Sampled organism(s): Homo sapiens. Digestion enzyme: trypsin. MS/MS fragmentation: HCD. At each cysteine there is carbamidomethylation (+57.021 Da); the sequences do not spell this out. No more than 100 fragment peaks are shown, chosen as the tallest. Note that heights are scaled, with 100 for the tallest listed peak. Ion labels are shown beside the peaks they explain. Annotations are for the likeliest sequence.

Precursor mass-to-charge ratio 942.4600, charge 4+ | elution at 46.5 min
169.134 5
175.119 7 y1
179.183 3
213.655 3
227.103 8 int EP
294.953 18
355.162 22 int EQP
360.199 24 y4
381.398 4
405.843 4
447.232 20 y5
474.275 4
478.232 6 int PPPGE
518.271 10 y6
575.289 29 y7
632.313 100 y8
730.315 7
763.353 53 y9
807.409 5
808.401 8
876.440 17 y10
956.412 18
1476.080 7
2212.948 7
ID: (pyro)-QRREKGAPPPGEPGLSHSGSEQPEQTGLLMGGASGGAR 0.60
Observed mass: 3765.811 Da